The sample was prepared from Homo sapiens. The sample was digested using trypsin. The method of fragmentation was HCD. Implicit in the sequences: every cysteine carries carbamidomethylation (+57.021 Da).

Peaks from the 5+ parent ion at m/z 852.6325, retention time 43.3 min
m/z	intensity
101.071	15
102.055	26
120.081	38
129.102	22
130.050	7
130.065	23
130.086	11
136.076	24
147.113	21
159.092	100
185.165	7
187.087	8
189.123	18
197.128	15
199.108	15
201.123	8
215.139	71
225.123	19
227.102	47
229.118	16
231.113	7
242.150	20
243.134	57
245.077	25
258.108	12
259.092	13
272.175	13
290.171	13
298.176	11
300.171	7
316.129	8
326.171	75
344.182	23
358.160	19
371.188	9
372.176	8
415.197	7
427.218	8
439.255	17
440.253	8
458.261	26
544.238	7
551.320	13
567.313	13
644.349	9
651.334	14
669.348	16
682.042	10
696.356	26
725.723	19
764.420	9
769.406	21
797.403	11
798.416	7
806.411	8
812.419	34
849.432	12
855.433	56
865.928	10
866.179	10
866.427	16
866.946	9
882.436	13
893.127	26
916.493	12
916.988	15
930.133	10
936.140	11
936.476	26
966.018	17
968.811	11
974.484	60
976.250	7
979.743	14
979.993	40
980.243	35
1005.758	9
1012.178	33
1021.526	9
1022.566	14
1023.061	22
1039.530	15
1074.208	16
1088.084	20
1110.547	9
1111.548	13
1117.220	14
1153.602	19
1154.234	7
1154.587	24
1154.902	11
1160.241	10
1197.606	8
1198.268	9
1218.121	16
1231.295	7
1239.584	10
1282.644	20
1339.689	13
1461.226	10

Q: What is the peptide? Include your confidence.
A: ELTPEVLQEWLDELEEMMLVVHMPRFRIEDGFSLK, 99%

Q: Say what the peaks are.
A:
- 147.11: y1+
- 551.32: y5+
- 798.42: y13++
- 866.95: y14++
- 916.49: y15++
- 966.02: y16++
- 644.35: y16+++
- 1022.57: y17++
- 682.04: y17+++
- 1088.08: y18++
- 725.72: y18+++
- 1153.60: y19++
- 769.41: y19+++
- 1218.12: y20++
- 812.42: y20+++
- 1282.64: y21++
- 855.43: y21+++
- 893.13: y22+++
- 936.14: y23+++
- 1461.23: y24++
- 974.48: y24+++
- 1012.18: y25+++
- 1074.21: y26+++
- 1117.22: y27+++
- 1197.61: y29+++
- 243.13: b2+
- 344.18: b3+
- 669.35: b6+
- 1039.53: b9+
- 129.10: y1-H2O+
- 130.09: y1-NH3+
- 225.12: b2-H2O+
- 326.17: b3-H2O+
- 651.33: b6-H2O+
- 764.42: b7-H2O+
- 1021.53: b9-H2O+
- 102.06: a1+
- 215.14: a2+
- 199.11: internal-TP
- 201.12: internal-SL
- 227.10: internal-PE
- 229.12: internal-EV
- 242.15: internal-LQ
- 245.08: internal-DE
- 258.11: internal-QE
- 259.09: internal-EE
- 272.18: internal-WL-CO
- 300.17: internal-WL
- 316.13: internal-EW
- 358.16: internal-LDE
- 372.18: internal-ELE
- 415.20: internal-WLD
- 427.22: internal-TPEV
- 439.26: internal-PEVL
- 544.24: internal-EWLD
- 567.31: internal-PEVLQ
- 696.36: internal-PEVLQE
- 101.07: immonium Q
- 120.08: immonium F
- 159.09: immonium W
- 916.99: y15++ iso1
- 936.48: y23+++ iso1
- 1023.06: y17++ iso1

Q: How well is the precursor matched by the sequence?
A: The calculated m/z comes out at 852.6303, for an error of +2.5 ppm.

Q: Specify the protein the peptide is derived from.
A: Antithrombin-III (SERPINC1, P01008), residues 330 to 364.

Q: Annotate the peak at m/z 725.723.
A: m/z 725.723 is labelled y18+++, which refers to the last 18 residues (MLVVHMPRFRIEDGFSLK), charge 3+.